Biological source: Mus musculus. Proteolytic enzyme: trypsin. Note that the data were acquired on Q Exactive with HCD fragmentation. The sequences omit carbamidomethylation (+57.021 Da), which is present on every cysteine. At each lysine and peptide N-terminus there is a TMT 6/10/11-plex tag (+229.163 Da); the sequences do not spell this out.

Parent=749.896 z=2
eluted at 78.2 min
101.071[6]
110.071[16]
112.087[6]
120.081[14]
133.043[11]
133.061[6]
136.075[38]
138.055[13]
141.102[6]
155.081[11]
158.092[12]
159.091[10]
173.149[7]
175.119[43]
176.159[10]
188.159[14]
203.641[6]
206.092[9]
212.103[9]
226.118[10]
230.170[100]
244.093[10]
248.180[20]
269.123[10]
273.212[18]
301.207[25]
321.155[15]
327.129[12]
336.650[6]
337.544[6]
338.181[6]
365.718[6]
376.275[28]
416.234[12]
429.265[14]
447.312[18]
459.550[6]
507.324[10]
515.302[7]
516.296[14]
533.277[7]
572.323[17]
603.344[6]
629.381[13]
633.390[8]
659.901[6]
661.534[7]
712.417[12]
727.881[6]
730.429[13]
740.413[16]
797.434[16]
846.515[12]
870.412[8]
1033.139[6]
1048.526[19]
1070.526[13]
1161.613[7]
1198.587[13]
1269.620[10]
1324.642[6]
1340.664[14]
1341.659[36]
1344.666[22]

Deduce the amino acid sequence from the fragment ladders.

At charge 2+, a precursor m/z of 749.896 gives a neutral mass of 1497.777 Da.

Reading the y ions from the C-terminus, with water plus a proton (19.018) as the start:
y1 175.119: +156.101 = R
y2 338.181: +163.062 = Y
y(n) 870.412: +532.231 = a gap (residues unknown)
y(n) 1070.526: +200.114 = maybe L/I + S, or T + V; order not shown
y(n) 1198.587: +128.061 = Q
Step from the final y ion to the whole peptide (MH+): 300.20 = A with the terminal +229.16

From the N-terminus, the b series, with one proton (1.007) as its origin:
b1 301.207: +300.200 = A with the terminal +229.16
b2 429.265: +128.058 = Q
b3 516.296: +87.031 = S
b4 629.381: +113.085 = L/I
b5 730.429: +101.048 = T
b(n) 1048.526: +318.097 = a gap (residues unknown)
b(n) 1161.613: +113.087 = L/I
From the end of the b ladder to the whole peptide (MH+, less water): 319.16 = maybe R + Y; order not shown

That gives AQSLT[318.097 Da]LYR; these steps do not settle the rest. I and L are not distinguished.

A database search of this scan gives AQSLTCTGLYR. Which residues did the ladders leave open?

Gap 318.097 -> C[+57.0215]TG (318.100)
Peptide mass: 1497.781 Da (calculated).

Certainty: 99%
Marked peaks: imm Q = 101.071; imm R-NH3 = 112.087; imm C(cam) = 133.043; imm Y = 136.075; y(1)-NH3 = 158.092; y(1) = 175.119; cleaved tag = 230.170; a(1) = 273.212; b(1) = 301.207; y(2)-NH3 = 321.155; y(2) = 338.181; b(2) = 429.265; b(3) = 516.296; b(4) = 629.381; b(5)-H2O = 712.417; b(5) = 730.429; y(7) = 870.412; b(8) = 1048.526; y(9) = 1070.526; b(9) = 1161.613; y(10) = 1198.587